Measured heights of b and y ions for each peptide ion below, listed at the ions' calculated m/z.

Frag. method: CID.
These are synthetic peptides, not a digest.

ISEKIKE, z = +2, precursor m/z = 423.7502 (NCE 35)
148.060	26	y1
201.123	27	b2
259.171	1	y4++
276.155	16	y2
323.692	6	y5++
330.166	1	b3
350.224	10	b6++
367.208	60	y6++
389.239	13	y3
458.261	14	b4
517.334	24	y4
571.345	33	b5
646.377	74	y5
699.440	31	b6
733.409	100	y6

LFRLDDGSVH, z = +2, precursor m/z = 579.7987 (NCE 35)
255.145	4	y2
261.160	2	b2
342.177	3	y3
380.703	7	b6++
399.199	41	y4
417.261	5	b3
449.723	14	y8++
452.730	1	b8++
514.226	30	y5
523.257	8	y9++
530.345	3	b4
645.372	26	b5
742.337	10	y7
760.399	67	b6
817.420	4	b7
898.438	5	y8
904.452	14	b8
1003.521	100	b9

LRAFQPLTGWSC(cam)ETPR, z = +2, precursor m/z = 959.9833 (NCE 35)
272.172	3	y2
341.230	2	b3
373.219	14	y3
488.298	5	b4
502.262	3	y4
616.357	25	b5
629.341	2	b11++
652.309	2	y11++
662.293	5	y5
713.409	14	b6
749.325	12	y6
773.877	3	b13++
824.401	9	b14++
826.493	14	b7
872.927	2	b15++
903.441	9	y15++
927.541	22	b8
935.404	8	y7
984.562	5	b9
992.425	22	y8
1093.473	19	y9
1170.642	11	b10
1206.557	6	y10
1257.674	6	b11
1303.610	100	y11
1417.704	5	b12
1431.669	9	y12
1546.747	42	b13
1578.737	8	y13
1647.795	17	b14
1649.774	22	y14
1744.848	3	b15

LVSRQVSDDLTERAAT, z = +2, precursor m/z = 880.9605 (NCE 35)
300.192	2	b3
418.241	11	y4
443.243	1	b8++
456.293	7	b4
547.283	4	y5
584.352	4	b5
589.288	1	y11++
607.822	3	b11++
648.331	6	y6
653.318	1	y12++
672.344	1	b12++
683.420	7	b6
731.368	5	y13++
750.394	19	b13++
761.415	100	y7
770.452	11	b7
774.884	5	y14++
785.913	6	b14++
821.431	43	b15++
824.418	3	y15++
876.442	3	y8
885.479	39	b8
991.469	11	y9
1000.506	58	b9
1078.501	10	y10
1113.590	5	b10
1177.570	5	y11
1214.638	2	b11
1305.628	3	y12
1343.680	9	b12

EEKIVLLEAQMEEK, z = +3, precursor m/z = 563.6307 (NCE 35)
259.092	2	b2
276.155	17	y2
300.174	2	b5++
332.652	10	y5++
356.716	7	b6++
368.171	21	y6++
387.187	7	b3
405.198	19	y3
413.258	12	b7++
432.692	17	y7++
477.779	12	b8++
489.234	31	y8++
500.271	2	b4
513.297	19	b9++
536.238	52	y4
545.776	100	y9++
577.327	7	b10++
595.310	2	y10++
599.340	5	b5
642.847	7	b11++
651.852	5	y11++
664.297	43	y5
707.368	19	b12++
712.424	12	b6
715.900	12	y12++
735.334	67	y6
771.890	24	b13++
825.508	10	b7
864.377	55	y7
954.551	7	b8
977.461	7	y8

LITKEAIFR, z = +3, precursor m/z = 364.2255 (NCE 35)
227.175	15	b2
228.663	2	b4++
322.187	8	y2
328.223	2	b3
385.245	1	b7++
432.751	100	y7++
435.271	2	y3
489.293	21	y8++
506.309	1	y4
635.351	3	y5
656.398	2	b6

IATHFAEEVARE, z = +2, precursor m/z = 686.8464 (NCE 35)
286.176	4	b3
304.162	10	y2
366.680	1	y6++
375.199	11	y3
423.235	12	b4
450.217	1	b8++
474.267	17	y4
475.733	3	y8++
499.751	3	b9++
535.269	4	b10++
544.262	55	y9++
570.303	31	b5
594.786	100	y10++
603.310	25	y5
613.320	65	b11++
630.304	37	y11++
641.341	17	b6
732.352	27	y6
770.383	13	b7
803.389	98	y7
899.426	14	b8
950.458	96	y8
998.494	13	b9
1069.531	13	b10
1087.517	14	y9
1188.564	8	y10
1225.632	2	b11

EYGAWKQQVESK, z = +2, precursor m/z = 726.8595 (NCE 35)
234.145	5	y2
363.187	3	y3
462.256	3	y4
516.777	3	y8++
552.296	2	y9++
580.807	12	y10++
590.314	4	y5
607.251	2	b5
653.807	1	b11++
662.338	13	y11++
718.373	100	y6
846.468	12	y7
863.405	1	b7
991.463	1	b8
1032.547	10	y8
1090.532	4	b9
1103.584	1	y9
1160.606	3	y10
1219.574	6	b10
1306.606	2	b11